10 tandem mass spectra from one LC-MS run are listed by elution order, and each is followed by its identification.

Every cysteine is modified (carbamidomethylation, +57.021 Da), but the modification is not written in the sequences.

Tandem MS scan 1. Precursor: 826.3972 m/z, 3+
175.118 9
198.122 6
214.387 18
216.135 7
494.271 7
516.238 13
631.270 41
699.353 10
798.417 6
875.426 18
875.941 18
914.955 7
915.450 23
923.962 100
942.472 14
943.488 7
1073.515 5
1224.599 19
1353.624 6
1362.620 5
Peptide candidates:
1. SKGGADDPPGGGKEGPQGSVTASGAHR, 90%
Labelled peaks:
175.118 9 y1
198.122 6 b2-H2O
214.387 18 none
216.135 7 b2
494.271 7 internal PPGGGK
516.238 13 b6
631.270 41 b7
699.353 10 y7
798.417 6 y8
875.426 18 y19^2
875.941 18 none
914.955 7 y20-H2O^2
915.450 23 y20-NH3^2
923.962 100 y20^2
942.472 14 y10
943.488 7 none
1073.515 5 none
1224.599 19 y13
1353.624 6 y14
1362.620 5 none

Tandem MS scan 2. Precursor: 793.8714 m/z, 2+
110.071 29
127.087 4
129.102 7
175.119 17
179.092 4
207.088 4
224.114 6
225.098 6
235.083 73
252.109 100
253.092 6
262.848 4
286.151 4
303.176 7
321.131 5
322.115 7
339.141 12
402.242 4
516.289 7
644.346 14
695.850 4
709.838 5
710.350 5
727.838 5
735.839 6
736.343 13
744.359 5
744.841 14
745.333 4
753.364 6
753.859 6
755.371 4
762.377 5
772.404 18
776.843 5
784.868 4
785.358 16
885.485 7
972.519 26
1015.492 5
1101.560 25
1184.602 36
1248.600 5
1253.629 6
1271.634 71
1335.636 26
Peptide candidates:
1. NHSM(+15.99)ESLQQNVQR, 99%
Labelled peaks:
110.071 29 Imm-H
127.087 4 none
129.102 7 none
175.119 17 y1
179.092 4 none
207.088 4 internal HS-H2O
224.114 6 a2
225.098 6 internal HS
235.083 73 b2-NH3
252.109 100 b2
253.092 6 none
262.848 4 none
286.151 4 y2-NH3
303.176 7 y2
321.131 5 b3-H2O
322.115 7 b3-NH3
339.141 12 b3
402.242 4 y3
516.289 7 y4
644.346 14 y5
695.850 4 none
709.838 5 none
710.350 5 none
727.838 5 y12-H2O^2
735.839 6 none
736.343 13 none
744.359 5 none
744.841 14 none
745.333 4 none
753.364 6 none
753.859 6 none
755.371 4 y6-NH3
762.377 5 none
772.404 18 y6
776.843 5 none
784.868 4 p-H2O^2
785.358 16 p-NH3^2
885.485 7 y7
972.519 26 y8
1015.492 5 none
1101.560 25 y9
1184.602 36 y10-CH4SO
1248.600 5 y10
1253.629 6 none
1271.634 71 y11-CH4SO
1335.636 26 y11

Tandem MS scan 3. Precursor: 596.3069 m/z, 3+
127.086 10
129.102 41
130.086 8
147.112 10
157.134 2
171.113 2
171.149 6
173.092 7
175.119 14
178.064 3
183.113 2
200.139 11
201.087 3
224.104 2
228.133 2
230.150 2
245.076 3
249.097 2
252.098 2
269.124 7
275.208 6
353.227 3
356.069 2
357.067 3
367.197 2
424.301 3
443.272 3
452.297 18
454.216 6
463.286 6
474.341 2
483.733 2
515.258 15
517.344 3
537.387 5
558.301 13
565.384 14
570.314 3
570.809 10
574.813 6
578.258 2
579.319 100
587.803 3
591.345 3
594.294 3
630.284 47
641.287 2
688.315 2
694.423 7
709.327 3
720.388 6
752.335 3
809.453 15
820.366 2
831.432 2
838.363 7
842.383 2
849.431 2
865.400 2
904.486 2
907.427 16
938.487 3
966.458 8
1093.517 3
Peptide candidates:
1. RPVVLEDEEEQSTKK, 90%
Labelled peaks:
127.086 10 none
129.102 41 y1-H2O
130.086 8 y1-NH3
147.112 10 y1
157.134 2 none
171.113 2 none
171.149 6 none
173.092 7 none
175.119 14 none
178.064 3 none
183.113 2 none
200.139 11 none
201.087 3 none
224.104 2 none
228.133 2 none
230.150 2 none
245.076 3 none
249.097 2 none
252.098 2 none
269.124 7 none
275.208 6 y2
353.227 3 b3
356.069 2 none
357.067 3 none
367.197 2 none
424.301 3 a4
443.272 3 none
452.297 18 b4
454.216 6 none
463.286 6 y4
474.341 2 none
483.733 2 none
515.258 15 none
517.344 3 none
537.387 5 a5
558.301 13 none
565.384 14 b5
570.314 3 none
570.809 10 none
574.813 6 none
578.258 2 none
579.319 100 none
587.803 3 none
591.345 3 y5
594.294 3 none
630.284 47 none
641.287 2 none
688.315 2 none
694.423 7 b6
709.327 3 y12-NH3^2
720.388 6 y6
752.335 3 none
809.453 15 b7
820.366 2 none
831.432 2 y7-H2O
838.363 7 none
842.383 2 none
849.431 2 y7
865.400 2 none
904.486 2 none
907.427 16 none
938.487 3 b8
966.458 8 none
1093.517 3 y9

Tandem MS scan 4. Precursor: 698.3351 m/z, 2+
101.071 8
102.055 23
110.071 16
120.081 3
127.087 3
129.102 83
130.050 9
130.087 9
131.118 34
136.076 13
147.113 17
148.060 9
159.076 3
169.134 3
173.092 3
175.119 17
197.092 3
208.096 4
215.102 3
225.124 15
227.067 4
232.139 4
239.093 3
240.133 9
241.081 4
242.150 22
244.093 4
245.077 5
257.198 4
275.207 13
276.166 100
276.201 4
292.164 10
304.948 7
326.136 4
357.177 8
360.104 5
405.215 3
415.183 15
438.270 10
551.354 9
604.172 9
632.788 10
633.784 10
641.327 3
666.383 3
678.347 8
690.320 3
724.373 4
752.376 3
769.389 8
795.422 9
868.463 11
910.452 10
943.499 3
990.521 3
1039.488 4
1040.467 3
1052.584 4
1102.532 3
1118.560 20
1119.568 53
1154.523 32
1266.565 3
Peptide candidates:
1. LQDEDEDLYKK, 99%
Labelled peaks:
101.071 8 Imm-Q
102.055 23 Imm-E
110.071 16 none
120.081 3 none
127.087 3 none
129.102 83 y1-H2O
130.050 9 none
130.087 9 y1-NH3
131.118 34 none
136.076 13 Imm-Y
147.113 17 y1
148.060 9 none
159.076 3 none
169.134 3 none
173.092 3 none
175.119 17 none
197.092 3 none
208.096 4 none
215.102 3 none
225.124 15 b2-NH3
227.067 4 none
232.139 4 none
239.093 3 none
240.133 9 none
241.081 4 none
242.150 22 b2
244.093 4 none
245.077 5 none
257.198 4 y2-H2O
275.207 13 y2
276.166 100 none
276.201 4 none
292.164 10 none
304.948 7 none
326.136 4 none
357.177 8 b3
360.104 5 internal DED
405.215 3 none
415.183 15 none
438.270 10 y3
551.354 9 y4
604.172 9 none
632.788 10 y10-H2O^2
633.784 10 none
641.327 3 none
666.383 3 y5
678.347 8 none
690.320 3 none
724.373 4 none
752.376 3 none
769.389 8 none
795.422 9 y6
868.463 11 none
910.452 10 y7
943.499 3 none
990.521 3 none
1039.488 4 y8
1040.467 3 none
1052.584 4 none
1102.532 3 none
1118.560 20 none
1119.568 53 none
1154.523 32 y9
1266.565 3 none

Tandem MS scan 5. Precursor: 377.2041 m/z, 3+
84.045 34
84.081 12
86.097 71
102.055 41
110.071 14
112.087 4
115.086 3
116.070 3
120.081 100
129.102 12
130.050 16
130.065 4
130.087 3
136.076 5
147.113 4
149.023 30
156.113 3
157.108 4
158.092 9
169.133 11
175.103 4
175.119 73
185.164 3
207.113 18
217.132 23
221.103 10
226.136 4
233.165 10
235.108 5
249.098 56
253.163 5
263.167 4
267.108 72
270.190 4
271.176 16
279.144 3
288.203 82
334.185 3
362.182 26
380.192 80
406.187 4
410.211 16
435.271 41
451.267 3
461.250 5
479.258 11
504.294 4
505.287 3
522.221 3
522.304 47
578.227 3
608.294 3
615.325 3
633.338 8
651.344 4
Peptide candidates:
1. EHIVESFIR, 99%
Labelled peaks:
84.045 34 Imm-E-H2O
84.081 12 none
86.097 71 Imm-L/I
102.055 41 a1
110.071 14 Imm-H
112.087 4 Imm-R-NH3
115.086 3 none
116.070 3 none
120.081 100 Imm-F
129.102 12 none
130.050 16 none
130.065 4 none
130.087 3 none
136.076 5 none
147.113 4 none
149.023 30 none
156.113 3 none
157.108 4 y1-H2O
158.092 9 y1-NH3
169.133 11 none
175.103 4 none
175.119 73 y1
185.164 3 none
207.113 18 internal SF-CO
217.132 23 none
221.103 10 none
226.136 4 none
233.165 10 none
235.108 5 internal SF
249.098 56 b2-H2O
253.163 5 none
263.167 4 none
267.108 72 b2
270.190 4 y2-H2O
271.176 16 y2-NH3
279.144 3 none
288.203 82 y2
334.185 3 none
362.182 26 b3-H2O
380.192 80 b3
406.187 4 none
410.211 16 none
435.271 41 y3
451.267 3 a4
461.250 5 b4-H2O
479.258 11 b4
504.294 4 y4-H2O
505.287 3 none
522.221 3 none
522.304 47 y4
578.227 3 none
608.294 3 none
615.325 3 none
633.338 8 y5-H2O
651.344 4 y5

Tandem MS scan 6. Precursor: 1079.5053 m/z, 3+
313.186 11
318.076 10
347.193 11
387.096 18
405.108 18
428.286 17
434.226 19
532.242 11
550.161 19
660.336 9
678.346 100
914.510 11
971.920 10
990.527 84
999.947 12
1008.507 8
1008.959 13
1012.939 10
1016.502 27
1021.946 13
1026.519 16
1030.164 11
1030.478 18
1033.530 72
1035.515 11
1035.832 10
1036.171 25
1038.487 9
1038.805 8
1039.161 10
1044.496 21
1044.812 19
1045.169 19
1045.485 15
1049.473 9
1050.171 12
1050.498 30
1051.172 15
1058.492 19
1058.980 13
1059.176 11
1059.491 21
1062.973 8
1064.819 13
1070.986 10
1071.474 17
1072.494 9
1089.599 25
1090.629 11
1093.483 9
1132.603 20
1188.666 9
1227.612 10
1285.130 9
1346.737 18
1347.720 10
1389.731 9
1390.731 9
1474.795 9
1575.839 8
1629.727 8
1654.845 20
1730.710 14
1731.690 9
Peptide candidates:
1. (+42.01)-MCDSYKEHKMATHTQGTVVPSKPFSAEK, 90%
Labelled peaks:
313.186 11 internal PSK
318.076 10 none
347.193 11 y3
387.096 18 none
405.108 18 none
428.286 17 none
434.226 19 y4
532.242 11 internal PFSAE
550.161 19 none
660.336 9 y6-H2O
678.346 100 y6
914.510 11 none
971.920 10 none
990.527 84 y9
999.947 12 none
1008.507 8 none
1008.959 13 none
1012.939 10 none
1016.502 27 none
1021.946 13 none
1026.519 16 none
1030.164 11 none
1030.478 18 none
1033.530 72 none
1035.515 11 none
1035.832 10 none
1036.171 25 none
1038.487 9 none
1038.805 8 none
1039.161 10 none
1044.496 21 none
1044.812 19 none
1045.169 19 none
1045.485 15 none
1049.473 9 none
1050.171 12 none
1050.498 30 none
1051.172 15 none
1058.492 19 none
1058.980 13 none
1059.176 11 none
1059.491 21 none
1062.973 8 none
1064.819 13 none
1070.986 10 none
1071.474 17 none
1072.494 9 none
1089.599 25 y10
1090.629 11 none
1093.483 9 none
1132.603 20 none
1188.666 9 y11
1227.612 10 none
1285.130 9 none
1346.737 18 y13
1347.720 10 none
1389.731 9 none
1390.731 9 none
1474.795 9 y14
1575.839 8 y15
1629.727 8 none
1654.845 20 none
1730.710 14 none
1731.690 9 none

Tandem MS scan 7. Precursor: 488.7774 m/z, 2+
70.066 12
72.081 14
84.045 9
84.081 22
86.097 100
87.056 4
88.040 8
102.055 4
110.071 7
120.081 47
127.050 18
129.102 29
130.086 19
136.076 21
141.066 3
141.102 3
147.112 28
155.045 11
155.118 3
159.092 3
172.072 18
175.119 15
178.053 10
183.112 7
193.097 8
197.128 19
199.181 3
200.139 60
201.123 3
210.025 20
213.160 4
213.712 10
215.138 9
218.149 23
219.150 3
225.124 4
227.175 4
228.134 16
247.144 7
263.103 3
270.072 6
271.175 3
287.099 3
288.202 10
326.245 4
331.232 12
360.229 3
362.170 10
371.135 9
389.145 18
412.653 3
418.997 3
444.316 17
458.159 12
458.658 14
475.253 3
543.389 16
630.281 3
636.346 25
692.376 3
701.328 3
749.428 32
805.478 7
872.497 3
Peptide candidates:
1. GNDFVLLAK, 99%
Labelled peaks:
70.066 12 none
72.081 14 Imm-V
84.045 9 none
84.081 22 Imm-K-NH3
86.097 100 Imm-L/I
87.056 4 Imm-N
88.040 8 Imm-D
102.055 4 none
110.071 7 none
120.081 47 Imm-F
127.050 18 none
129.102 29 y1-H2O
130.086 19 y1-NH3
136.076 21 none
141.066 3 none
141.102 3 none
147.112 28 y1
155.045 11 b2-NH3
155.118 3 none
159.092 3 none
172.072 18 b2
175.119 15 none
178.053 10 none
183.112 7 none
193.097 8 none
197.128 19 none
199.181 3 none
200.139 60 y2-H2O
201.123 3 y2-NH3
210.025 20 none
213.160 4 none
213.712 10 none
215.138 9 none
218.149 23 y2
219.150 3 none
225.124 4 none
227.175 4 none
228.134 16 none
247.144 7 none
263.103 3 none
270.072 6 b3-NH3
271.175 3 none
287.099 3 b3
288.202 10 none
326.245 4 internal VLL
331.232 12 y3
360.229 3 internal FVL
362.170 10 internal DFV
371.135 9 none
389.145 18 none
412.653 3 none
418.997 3 none
444.316 17 y4
458.159 12 none
458.658 14 none
475.253 3 internal DFVL
543.389 16 y5
630.281 3 none
636.346 25 none
692.376 3 none
701.328 3 none
749.428 32 none
805.478 7 y7
872.497 3 none

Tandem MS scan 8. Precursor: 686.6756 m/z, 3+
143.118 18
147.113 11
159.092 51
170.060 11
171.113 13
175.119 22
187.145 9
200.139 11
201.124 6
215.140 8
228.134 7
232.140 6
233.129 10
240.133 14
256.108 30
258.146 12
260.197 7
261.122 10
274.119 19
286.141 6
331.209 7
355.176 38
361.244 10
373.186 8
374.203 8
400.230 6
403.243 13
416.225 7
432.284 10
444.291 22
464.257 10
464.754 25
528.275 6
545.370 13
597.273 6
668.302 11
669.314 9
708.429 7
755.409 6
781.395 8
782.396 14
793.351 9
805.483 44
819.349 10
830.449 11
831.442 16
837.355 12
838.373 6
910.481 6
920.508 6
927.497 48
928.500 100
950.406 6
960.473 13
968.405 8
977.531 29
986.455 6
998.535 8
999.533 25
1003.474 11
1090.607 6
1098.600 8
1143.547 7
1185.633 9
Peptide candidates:
1. ESKAEYEMLGDPYLATLK, 98%
Labelled peaks:
143.118 18 none
147.113 11 y1
159.092 51 none
170.060 11 none
171.113 13 none
175.119 22 none
187.145 9 none
200.139 11 none
201.124 6 none
215.140 8 none
228.134 7 none
232.140 6 none
233.129 10 none
240.133 14 none
256.108 30 none
258.146 12 none
260.197 7 y2
261.122 10 none
274.119 19 none
286.141 6 internal LGD
331.209 7 none
355.176 38 none
361.244 10 y3
373.186 8 none
374.203 8 none
400.230 6 none
403.243 13 y7^2
416.225 7 none
432.284 10 y4
444.291 22 none
464.257 10 none
464.754 25 none
528.275 6 none
545.370 13 y5
597.273 6 none
668.302 11 none
669.314 9 none
708.429 7 y6
755.409 6 none
781.395 8 none
782.396 14 none
793.351 9 none
805.483 44 y7
819.349 10 b7-H2O
830.449 11 none
831.442 16 none
837.355 12 b7
838.373 6 none
910.481 6 none
920.508 6 y8
927.497 48 none
928.500 100 none
950.406 6 none
960.473 13 none
968.405 8 b8
977.531 29 y9
986.455 6 none
998.535 8 none
999.533 25 none
1003.474 11 none
1090.607 6 y10
1098.600 8 none
1143.547 7 none
1185.633 9 none
Likely also present: WSVAPPLCEAIK, charge 2, m/z 685.86; its peaks: b2 274.119, b3 373.186, y7 830.449, y8 927.497, y9 998.535

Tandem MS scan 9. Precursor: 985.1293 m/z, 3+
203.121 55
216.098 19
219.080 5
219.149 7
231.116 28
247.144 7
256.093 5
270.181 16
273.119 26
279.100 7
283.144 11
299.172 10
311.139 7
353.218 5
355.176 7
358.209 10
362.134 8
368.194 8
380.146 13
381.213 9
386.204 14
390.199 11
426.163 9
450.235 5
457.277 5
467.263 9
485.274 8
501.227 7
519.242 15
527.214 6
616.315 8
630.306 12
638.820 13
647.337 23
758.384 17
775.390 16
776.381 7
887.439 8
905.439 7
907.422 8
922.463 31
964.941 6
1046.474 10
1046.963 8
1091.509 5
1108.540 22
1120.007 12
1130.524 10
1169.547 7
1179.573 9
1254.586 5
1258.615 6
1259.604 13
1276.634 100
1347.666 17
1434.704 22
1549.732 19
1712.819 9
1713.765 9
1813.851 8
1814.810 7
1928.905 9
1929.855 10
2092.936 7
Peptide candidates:
1. VMSQGLVFYDTYDSAPAWFQKENEK, 99%
Labelled peaks:
203.121 55 a2
216.098 19 internal SQ
219.080 5 internal MS
219.149 7 internal VF-CO
231.116 28 b2
247.144 7 internal VF
256.093 5 none
270.181 16 internal GLV
273.119 26 internal SQG
279.100 7 internal YD
283.144 11 internal FY-CO
299.172 10 internal QGL
311.139 7 internal FY
353.218 5 none
355.176 7 internal PAW
358.209 10 none
362.134 8 internal YDT-H2O
368.194 8 internal QKE-H2O
380.146 13 internal YDT
381.213 9 none
386.204 14 internal QKE
390.199 11 y3
426.163 9 internal FYD
450.235 5 none
457.277 5 none
467.263 9 none
485.274 8 none
501.227 7 y4-H2O
519.242 15 y4
527.214 6 internal FYDT
616.315 8 b6
630.306 12 y5-NH3
638.820 13 y10^2
647.337 23 y5
758.384 17 none
775.390 16 y6
776.381 7 none
887.439 8 none
905.439 7 y7-NH3
907.422 8 y15^2
922.463 31 y7
964.941 6 y16^2
1046.474 10 y17^2
1046.963 8 none
1091.509 5 y8-NH3
1108.540 22 y8
1120.007 12 y18^2
1130.524 10 none
1169.547 7 y19^2
1179.573 9 y9
1254.586 5 y21^2
1258.615 6 y10-H2O
1259.604 13 y10-NH3
1276.634 100 y10
1347.666 17 y11
1434.704 22 y12
1549.732 19 y13
1712.819 9 y14
1713.765 9 none
1813.851 8 y15
1814.810 7 none
1928.905 9 none
1929.855 10 none
2092.936 7 none

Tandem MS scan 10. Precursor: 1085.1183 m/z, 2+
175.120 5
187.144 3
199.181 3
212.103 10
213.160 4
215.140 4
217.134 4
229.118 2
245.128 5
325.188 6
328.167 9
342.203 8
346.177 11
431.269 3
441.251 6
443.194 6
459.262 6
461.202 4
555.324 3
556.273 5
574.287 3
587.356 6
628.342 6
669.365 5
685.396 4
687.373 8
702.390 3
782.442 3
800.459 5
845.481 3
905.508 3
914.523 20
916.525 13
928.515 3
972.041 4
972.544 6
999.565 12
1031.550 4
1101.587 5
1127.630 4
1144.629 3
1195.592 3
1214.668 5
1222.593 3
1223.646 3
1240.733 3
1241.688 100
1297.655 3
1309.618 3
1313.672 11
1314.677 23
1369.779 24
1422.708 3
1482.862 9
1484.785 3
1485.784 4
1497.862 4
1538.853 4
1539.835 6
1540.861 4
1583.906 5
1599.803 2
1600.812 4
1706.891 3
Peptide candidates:
1. IIDPFTLKPLDAATILSNAR, 99%
Labelled peaks:
175.120 5 y1
187.144 3 internal TL-CO
199.181 3 a2
212.103 10 none
213.160 4 none
215.140 4 internal TL
217.134 4 internal PF-CO
229.118 2 internal ID
245.128 5 internal PF
325.188 6 none
328.167 9 internal PFT-H2O
342.203 8 b3
346.177 11 internal PFT
431.269 3 none
441.251 6 none
443.194 6 none
459.262 6 internal PFTL
461.202 4 internal DPFT
555.324 3 none
556.273 5 none
574.287 3 none
587.356 6 internal PFTLK
628.342 6 none
669.365 5 b6-H2O
685.396 4 y13^2
687.373 8 b6
702.390 3 none
782.442 3 b7-H2O
800.459 5 b7
845.481 3 y8
905.508 3 b17^2
914.523 20 y17^2
916.525 13 y9
928.515 3 none
972.041 4 y18^2
972.544 6 y18^2 iso1
999.565 12 none
1031.550 4 y10
1101.587 5 none
1127.630 4 none
1144.629 3 y11
1195.592 3 none
1214.668 5 none
1222.593 3 none
1223.646 3 none
1240.733 3 none
1241.688 100 y12
1297.655 3 none
1309.618 3 none
1313.672 11 none
1314.677 23 none
1369.779 24 y13
1422.708 3 none
1482.862 9 y14
1484.785 3 none
1485.784 4 none
1497.862 4 none
1538.853 4 none
1539.835 6 none
1540.861 4 none
1583.906 5 y15
1599.803 2 none
1600.812 4 none
1706.891 3 none

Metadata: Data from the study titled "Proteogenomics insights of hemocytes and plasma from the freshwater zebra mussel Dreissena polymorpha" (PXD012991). The material is from Dreissena polymorpha. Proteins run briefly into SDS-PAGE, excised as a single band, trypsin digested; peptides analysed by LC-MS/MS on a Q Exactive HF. Peptides were produced with trypsin as the protease.